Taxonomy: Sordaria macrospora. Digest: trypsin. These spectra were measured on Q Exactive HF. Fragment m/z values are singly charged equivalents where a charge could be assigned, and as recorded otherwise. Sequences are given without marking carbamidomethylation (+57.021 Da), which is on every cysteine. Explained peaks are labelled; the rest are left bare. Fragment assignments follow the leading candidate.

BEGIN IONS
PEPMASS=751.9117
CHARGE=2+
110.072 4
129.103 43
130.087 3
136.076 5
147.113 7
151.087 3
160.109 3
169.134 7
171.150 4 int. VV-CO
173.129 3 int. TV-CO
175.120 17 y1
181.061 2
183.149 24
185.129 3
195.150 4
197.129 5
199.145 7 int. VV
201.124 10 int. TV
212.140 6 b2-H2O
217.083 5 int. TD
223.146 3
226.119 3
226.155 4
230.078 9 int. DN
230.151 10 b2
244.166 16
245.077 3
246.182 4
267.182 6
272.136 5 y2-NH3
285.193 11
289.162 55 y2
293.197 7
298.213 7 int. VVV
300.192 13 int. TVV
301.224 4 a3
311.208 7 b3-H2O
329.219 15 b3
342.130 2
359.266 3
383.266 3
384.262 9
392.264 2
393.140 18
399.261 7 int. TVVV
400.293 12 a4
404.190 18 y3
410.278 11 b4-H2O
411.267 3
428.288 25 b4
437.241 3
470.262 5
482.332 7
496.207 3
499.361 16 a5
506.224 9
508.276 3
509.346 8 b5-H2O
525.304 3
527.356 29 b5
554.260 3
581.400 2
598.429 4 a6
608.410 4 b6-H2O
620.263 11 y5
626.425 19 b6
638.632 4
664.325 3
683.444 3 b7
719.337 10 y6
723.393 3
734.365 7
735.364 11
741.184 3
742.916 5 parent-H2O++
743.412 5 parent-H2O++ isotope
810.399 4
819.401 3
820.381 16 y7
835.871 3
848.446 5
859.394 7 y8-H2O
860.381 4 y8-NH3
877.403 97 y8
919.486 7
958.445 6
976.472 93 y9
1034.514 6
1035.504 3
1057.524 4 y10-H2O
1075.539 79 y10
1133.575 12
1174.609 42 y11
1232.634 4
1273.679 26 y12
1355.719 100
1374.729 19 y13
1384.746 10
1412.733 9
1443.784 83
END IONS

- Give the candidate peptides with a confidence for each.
  KTVVVVGTVTDDNR (99%)

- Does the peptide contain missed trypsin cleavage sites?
  Uncut after K1; total 1.

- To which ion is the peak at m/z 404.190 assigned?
  m/z 404.190 represents y3, namely the last 3 residues (DNR), charge 1+.

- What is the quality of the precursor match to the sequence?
  Theoretical m/z 751.9123; mass error -0.8 ppm.

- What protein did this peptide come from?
  Large ribosomal subunit protein uL15/eL18 domain-containing protein (SMACR_06165, A0A8S8ZWQ9), residues 25 to 38.